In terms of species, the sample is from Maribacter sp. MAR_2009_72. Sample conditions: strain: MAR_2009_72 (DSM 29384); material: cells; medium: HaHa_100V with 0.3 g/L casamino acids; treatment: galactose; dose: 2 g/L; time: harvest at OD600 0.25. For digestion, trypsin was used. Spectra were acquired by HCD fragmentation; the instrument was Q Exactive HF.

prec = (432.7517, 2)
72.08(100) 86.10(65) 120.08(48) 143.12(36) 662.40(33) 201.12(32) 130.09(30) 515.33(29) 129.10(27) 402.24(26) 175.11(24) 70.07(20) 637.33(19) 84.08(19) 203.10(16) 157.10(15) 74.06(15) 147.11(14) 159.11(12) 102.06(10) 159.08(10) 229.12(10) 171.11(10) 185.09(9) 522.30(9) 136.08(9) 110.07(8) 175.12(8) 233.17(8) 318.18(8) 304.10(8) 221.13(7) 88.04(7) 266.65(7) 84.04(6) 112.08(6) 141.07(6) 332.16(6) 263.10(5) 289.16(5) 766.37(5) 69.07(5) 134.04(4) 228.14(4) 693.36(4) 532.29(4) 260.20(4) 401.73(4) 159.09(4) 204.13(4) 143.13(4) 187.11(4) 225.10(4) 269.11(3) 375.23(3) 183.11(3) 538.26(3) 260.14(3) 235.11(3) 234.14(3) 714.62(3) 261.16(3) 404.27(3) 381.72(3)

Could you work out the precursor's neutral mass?
It comes to 863.489 Da, via (m/z − 1.00728) × 2.

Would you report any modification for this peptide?
None.

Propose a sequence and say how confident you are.
TTFLLNR (high)

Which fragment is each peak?
74.06 [a_1+], 86.10 [imm L/I], 120.08 [imm F], 175.11 [a_2+], 175.12 [y_1+], 185.09 [b_2-H2O+], 203.10 [b_2+], 289.16 [y_2+], 332.16 [b_3-H2O+], 402.24 [y_3+], 515.33 [y_4+], 662.40 [y_5+]
Probably mixed in: VEDFLSR (2+, m/z 433.22): 229.12 [b_2+], 375.23 [y_3+], 522.30 [y_4+], 637.33 [y_5+], 766.37 [y_6+]